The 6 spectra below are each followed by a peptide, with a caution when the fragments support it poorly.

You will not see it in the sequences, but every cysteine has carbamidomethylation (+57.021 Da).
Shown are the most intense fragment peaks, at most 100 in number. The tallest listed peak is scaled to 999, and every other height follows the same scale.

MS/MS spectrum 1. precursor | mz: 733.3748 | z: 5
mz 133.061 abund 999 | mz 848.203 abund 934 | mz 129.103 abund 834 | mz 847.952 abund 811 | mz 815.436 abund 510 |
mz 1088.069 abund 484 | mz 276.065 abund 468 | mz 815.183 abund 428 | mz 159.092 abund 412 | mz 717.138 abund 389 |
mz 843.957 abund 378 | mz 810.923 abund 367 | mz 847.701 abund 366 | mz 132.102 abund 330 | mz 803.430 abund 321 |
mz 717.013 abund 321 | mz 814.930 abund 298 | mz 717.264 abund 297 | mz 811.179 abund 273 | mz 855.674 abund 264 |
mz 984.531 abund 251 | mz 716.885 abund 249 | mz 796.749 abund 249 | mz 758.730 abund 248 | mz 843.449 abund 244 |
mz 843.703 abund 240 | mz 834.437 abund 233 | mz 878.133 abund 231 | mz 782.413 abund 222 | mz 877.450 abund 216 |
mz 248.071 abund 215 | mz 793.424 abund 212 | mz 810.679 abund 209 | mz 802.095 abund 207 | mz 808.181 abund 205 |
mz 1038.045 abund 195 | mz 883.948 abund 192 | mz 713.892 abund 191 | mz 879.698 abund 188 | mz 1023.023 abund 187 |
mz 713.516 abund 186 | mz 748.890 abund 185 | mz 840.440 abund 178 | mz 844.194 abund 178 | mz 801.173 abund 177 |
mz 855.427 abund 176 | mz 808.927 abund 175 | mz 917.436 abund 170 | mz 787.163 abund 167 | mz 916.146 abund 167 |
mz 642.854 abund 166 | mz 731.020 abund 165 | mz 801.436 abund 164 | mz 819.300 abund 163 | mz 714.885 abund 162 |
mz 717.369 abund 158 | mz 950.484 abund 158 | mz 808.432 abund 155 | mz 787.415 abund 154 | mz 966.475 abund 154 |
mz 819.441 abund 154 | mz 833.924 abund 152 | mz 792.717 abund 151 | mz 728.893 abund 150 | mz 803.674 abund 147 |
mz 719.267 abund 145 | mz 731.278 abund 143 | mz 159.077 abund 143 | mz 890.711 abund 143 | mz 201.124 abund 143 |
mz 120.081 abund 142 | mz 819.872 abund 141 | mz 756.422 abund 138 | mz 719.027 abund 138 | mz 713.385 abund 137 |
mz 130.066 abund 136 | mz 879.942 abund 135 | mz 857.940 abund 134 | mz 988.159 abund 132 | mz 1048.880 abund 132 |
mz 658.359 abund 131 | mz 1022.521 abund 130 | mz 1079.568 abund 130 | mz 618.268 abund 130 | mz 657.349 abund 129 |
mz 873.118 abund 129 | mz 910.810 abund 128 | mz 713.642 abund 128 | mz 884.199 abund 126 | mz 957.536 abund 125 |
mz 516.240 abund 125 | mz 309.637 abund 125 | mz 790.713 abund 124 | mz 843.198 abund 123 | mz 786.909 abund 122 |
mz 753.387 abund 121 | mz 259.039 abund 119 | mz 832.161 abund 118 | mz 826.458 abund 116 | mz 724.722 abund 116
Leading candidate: DCSVRLWNLDTKTCVQEITAHRKKFDESIL
Match probability: 0.90
Modified residues: only the fixed ones | Formula: C158H256N46O50S2 | Calculated monoisotopic mass: 3661.8345 Da | Bonds covered: 10 of 29 | Protein match: Striatin-3 (LOC113497250, A0A7E5VW16)
Assignments: 120.081 immonium F | 132.102 y1 | 159.092 immonium W | 248.071 a2 | 276.065 b2 | 309.637 b5^2+ | 516.240 b8^2+ | 618.268 b5 | 713.892 y12-H2O^2+ | 802.095 y20^3+ | 840.440 y21^3+ | 843.957 y14^2+ | 878.133 y22^3+ | 916.146 y23^3+ | 917.436 b7 | 957.536 y16^2+ | 1088.069 y18^2+

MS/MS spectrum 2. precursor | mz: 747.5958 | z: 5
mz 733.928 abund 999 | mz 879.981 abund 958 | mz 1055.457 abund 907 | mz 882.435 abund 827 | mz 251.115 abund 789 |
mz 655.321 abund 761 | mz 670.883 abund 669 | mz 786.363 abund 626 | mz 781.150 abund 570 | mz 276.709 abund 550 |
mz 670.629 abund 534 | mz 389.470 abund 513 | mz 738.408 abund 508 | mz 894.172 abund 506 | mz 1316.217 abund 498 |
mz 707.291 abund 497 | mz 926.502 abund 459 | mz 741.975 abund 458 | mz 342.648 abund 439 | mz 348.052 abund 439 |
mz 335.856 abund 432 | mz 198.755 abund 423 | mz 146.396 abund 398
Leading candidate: (ac)-AHLQYMPGDPRLVDQLVYELKSKGIFDQFRK
Match probability: 0.60
Assignments: 251.115 b2 | 655.321 b5 | 733.928 y12^2+ | 786.363 b6 | 879.981 y14^2+ | 882.435 b15^2+ | 1055.457 b9

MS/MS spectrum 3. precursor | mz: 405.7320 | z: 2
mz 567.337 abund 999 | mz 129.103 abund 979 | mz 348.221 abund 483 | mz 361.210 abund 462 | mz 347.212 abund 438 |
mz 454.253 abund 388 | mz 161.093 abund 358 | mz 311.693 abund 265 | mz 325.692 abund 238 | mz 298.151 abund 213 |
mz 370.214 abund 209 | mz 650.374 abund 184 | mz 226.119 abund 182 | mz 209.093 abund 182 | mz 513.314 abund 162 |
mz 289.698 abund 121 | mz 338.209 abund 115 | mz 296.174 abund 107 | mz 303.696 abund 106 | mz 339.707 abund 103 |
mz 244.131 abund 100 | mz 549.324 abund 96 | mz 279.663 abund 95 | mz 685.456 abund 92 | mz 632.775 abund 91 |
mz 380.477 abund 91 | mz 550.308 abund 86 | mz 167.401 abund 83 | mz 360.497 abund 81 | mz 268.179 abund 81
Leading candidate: DKLRHAA
Match probability: 0.99
Modified residues: none | Formula: C34H59N13O10 | Calculated monoisotopic mass: 809.4508 Da | Bonds covered: 6 of 6 | Protein match: Neurobeachin isoform X1 (LOC113502961, A0A7E5WIJ5)
Assignments: 161.093 y2 | 226.119 b2-H2O | 244.131 b2 | 298.151 y3 | 325.692 b5^2+ | 339.707 y6-NH3^2+ | 348.221 y6^2+ | 361.210 b6^2+ | 454.253 y4 | 513.314 b4 | 550.308 y5-NH3 | 567.337 y5 | 650.374 b5

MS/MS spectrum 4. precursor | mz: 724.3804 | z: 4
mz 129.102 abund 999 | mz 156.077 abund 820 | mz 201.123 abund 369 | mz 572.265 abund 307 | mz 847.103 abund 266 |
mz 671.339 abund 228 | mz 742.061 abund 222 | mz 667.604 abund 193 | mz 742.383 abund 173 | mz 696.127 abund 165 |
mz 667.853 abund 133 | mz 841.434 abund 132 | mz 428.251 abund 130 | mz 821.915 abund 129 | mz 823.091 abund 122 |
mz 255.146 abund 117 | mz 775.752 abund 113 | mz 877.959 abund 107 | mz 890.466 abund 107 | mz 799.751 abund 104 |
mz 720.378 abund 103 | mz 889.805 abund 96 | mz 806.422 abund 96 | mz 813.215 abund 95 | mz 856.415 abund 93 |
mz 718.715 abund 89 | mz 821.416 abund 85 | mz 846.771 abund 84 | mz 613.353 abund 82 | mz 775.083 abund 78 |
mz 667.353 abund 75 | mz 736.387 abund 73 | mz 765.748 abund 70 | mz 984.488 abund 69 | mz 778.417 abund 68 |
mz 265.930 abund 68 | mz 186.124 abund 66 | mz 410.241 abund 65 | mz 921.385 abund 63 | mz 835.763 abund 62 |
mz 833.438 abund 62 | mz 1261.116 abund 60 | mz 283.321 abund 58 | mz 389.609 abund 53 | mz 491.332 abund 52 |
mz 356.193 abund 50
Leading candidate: DIKAAAGKAAENIKSKAQDGANAVSETVH
Match probability: 0.90
Modified residues: none | Formula: C121H204N38O44 | Calculated monoisotopic mass: 2893.4894 Da | Bonds covered: 13 of 28 | Protein match: Ankyrin-1-like isoform X1 (LOC113497879, A0A7E5VYS0)
Assignments: 156.077 y1 | 186.124 int(GK) | 201.123 a2 | 255.146 y2 | 356.193 y3 | 410.241 b4-H2O | 428.251 b4 | 572.265 y5 | 667.353 y27^4+ | 667.604 y27^4+ isotope | 667.853 y27^4+ 2nd isotope | 671.339 y6 | 742.061 b23^3+ | 742.383 y7 | 775.083 b24^3+ | 821.416 y16^2+ | 821.915 y16^2+ isotope | 823.091 y25^3+ | 846.771 y26^3+ | 847.103 b26^3+ | 856.415 y8 | 877.959 y17^2+ | 984.488 y10

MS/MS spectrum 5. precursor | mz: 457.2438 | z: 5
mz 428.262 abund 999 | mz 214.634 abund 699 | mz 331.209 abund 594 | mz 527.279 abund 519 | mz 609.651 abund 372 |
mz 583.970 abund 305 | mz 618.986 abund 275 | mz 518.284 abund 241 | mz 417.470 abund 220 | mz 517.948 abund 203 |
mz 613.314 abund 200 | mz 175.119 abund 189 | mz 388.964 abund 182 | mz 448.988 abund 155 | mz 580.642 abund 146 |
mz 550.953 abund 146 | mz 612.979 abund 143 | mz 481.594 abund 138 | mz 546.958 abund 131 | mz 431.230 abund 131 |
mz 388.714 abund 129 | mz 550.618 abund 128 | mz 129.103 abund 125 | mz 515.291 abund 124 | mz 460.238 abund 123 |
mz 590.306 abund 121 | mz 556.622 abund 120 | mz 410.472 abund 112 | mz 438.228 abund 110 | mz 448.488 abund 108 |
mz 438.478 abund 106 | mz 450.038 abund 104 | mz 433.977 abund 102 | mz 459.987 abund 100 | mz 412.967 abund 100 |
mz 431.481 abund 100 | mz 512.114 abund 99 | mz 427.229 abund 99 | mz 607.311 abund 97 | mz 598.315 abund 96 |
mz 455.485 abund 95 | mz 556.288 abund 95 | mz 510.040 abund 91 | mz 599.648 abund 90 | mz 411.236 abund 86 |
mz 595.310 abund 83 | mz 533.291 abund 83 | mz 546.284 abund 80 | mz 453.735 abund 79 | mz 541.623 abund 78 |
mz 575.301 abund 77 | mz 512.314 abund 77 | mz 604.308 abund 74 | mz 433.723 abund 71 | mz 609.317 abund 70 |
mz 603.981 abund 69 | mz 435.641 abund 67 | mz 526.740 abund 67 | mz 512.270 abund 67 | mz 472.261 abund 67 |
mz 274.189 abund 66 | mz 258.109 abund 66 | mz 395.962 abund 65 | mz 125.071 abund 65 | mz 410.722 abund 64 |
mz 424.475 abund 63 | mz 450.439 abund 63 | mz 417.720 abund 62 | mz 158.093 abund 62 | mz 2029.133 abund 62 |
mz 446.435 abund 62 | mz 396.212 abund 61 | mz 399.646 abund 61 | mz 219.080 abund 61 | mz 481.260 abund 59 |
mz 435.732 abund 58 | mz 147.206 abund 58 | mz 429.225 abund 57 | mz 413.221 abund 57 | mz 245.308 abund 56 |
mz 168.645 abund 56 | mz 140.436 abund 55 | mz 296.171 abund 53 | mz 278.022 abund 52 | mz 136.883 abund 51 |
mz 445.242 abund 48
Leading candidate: DMIRTARVTNRQHSTSPGVR
Match probability: 0.90
Modified residues: none | Formula: C92H160N36O30S | Calculated monoisotopic mass: 2281.1822 Da | Bonds covered: 9 of 19 | Protein match: Iroquois-class homeodomain protein IRX-5-like isoform X1 (LOC113505420, A0A7E5WTL4)
Assignments: 158.093 y1-NH3 | 175.119 y1 | 214.634 y4^2+ | 219.080 a2 | 274.189 y2 | 331.209 y3 | 411.236 y4-NH3 | 428.262 y4 | 472.261 b8^2+ | 481.594 b12^3+ | 515.291 y5 | 527.279 b13^3+ | 556.288 b14^3+ | 556.622 b14^3+ isotope | 618.986 b16^3+

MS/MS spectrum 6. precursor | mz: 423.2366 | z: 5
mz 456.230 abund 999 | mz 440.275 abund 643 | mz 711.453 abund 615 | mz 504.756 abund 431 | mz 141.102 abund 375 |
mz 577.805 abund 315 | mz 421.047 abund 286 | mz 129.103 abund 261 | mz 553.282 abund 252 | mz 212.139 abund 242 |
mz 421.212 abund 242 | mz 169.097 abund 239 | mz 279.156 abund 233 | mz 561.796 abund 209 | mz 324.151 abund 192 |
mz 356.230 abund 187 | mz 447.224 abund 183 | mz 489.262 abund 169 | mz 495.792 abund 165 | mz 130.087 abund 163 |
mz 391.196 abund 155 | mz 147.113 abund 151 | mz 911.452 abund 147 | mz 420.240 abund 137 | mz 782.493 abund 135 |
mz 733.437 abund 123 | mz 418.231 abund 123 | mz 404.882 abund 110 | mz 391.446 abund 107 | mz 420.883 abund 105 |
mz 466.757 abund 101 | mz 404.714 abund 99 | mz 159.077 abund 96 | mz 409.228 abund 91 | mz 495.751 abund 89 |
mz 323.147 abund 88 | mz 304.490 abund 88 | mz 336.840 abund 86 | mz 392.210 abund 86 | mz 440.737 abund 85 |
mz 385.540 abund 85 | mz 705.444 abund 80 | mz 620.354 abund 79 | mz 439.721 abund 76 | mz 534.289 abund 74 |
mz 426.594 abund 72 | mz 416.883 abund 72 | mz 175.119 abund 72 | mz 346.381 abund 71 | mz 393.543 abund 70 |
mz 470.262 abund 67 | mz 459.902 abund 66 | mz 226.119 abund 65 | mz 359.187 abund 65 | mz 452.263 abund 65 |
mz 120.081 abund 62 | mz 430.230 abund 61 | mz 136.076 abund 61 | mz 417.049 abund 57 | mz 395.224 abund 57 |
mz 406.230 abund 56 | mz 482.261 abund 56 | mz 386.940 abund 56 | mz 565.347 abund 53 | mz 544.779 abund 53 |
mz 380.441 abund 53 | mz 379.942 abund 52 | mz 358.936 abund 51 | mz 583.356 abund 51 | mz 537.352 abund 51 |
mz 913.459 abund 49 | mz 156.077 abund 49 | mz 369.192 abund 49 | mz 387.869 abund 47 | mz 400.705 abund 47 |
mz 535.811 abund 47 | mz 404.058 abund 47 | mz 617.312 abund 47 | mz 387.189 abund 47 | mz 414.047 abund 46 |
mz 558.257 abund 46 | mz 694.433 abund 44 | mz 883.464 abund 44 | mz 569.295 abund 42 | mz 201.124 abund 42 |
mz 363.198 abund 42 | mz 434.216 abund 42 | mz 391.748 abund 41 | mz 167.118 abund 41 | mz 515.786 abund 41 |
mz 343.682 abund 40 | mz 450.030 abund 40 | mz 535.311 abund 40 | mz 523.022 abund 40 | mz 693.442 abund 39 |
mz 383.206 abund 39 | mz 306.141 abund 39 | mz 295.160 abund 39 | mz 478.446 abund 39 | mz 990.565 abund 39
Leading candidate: DAAKRHTMPPQPAPRPTIK
Match probability: 0.90
Modified residues: none | Formula: C92H154N30O25S | Calculated monoisotopic mass: 2111.1422 Da | Bonds covered: 7 of 18 | Protein match: Protein 4.1 homolog isoform X1 (LOC113494423, A0A7E5VJS5)
Assignments: 129.103 y1-H2O | 130.087 y1-NH3 | 141.102 int(PA-CO) | 147.113 y1 | 159.077 a2 | 169.097 int(PA) | 226.119 int(PQ) | 304.490 b8^3+ | 336.840 b9^3+ | 356.230 y6^2+ | 369.192 b10^3+ | 391.748 y7^2+ | 440.275 y8^2+ | 447.224 b8-H2O^2+ | 452.263 int(PRPT) | 456.230 b8^2+ | 495.751 b9-H2O^2+ | 495.792 y9-NH3^2+ | 504.756 b9^2+ | 553.282 b10^2+ | 565.347 int(PRPTI) | 617.312 b11^2+ | 620.354 int(PAPRPT) | 693.442 y6-H2O | 711.453 y6 | 782.493 y7 | 883.464 a8 | 911.452 b8

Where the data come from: The material is from Trichoplusia ni. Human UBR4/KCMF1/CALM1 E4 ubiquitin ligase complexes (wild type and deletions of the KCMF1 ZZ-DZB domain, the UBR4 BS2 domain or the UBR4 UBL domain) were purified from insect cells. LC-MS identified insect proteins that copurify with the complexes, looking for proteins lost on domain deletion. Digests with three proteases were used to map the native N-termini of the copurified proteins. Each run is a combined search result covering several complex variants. Proteins were subjected to digestion with Asp-N. Recorded with HCD fragmentation (instrument: Orbitrap Exploris 480).